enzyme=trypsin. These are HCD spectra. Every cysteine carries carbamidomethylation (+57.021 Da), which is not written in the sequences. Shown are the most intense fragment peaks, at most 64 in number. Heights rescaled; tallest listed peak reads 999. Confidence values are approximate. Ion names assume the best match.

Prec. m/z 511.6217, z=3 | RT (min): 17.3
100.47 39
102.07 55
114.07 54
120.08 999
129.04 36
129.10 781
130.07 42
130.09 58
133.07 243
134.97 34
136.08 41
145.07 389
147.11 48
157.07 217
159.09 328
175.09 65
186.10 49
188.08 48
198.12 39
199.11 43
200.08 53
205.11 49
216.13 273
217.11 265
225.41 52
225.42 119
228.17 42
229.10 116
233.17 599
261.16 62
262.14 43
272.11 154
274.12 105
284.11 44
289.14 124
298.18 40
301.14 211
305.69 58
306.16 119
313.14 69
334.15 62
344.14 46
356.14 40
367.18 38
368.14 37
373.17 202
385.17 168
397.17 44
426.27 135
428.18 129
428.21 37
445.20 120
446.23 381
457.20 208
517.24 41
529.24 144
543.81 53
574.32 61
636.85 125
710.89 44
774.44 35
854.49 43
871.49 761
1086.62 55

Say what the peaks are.
120.08  immonium F
129.10  y1-H2O
871.49  y8
233.17  a2
446.23  y4
159.09  immonium W
216.13  internal-SK
426.27  internal-KPTV
636.85  y11^2+
306.16  internal-FW-CO
274.12  internal-WS
334.15  internal-FW
261.16  b2
574.32  y5
130.09  y1-NH3
1086.62  y10
543.81  y10^2+
147.11  y1
199.11  internal-PT
262.14  y2
228.17  internal-VK
298.18  internal-PTV
198.12  internal-SK-H2O
428.21  y4-H2O
774.44  y7

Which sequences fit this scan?
LFWSKPTVKPSDK (confident, 99%)

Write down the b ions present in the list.
b2.

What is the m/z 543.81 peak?
At m/z 543.81: y10^2+, corresponding to the last 10 residues (SKPTVKPSDK), charge 2+.

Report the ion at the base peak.
For m/z 120.08, the assignment is immonium F: the immonium ion of phenylalanine.

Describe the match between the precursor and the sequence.
With a calculated m/z of 511.6206, the error comes to +2.2 ppm.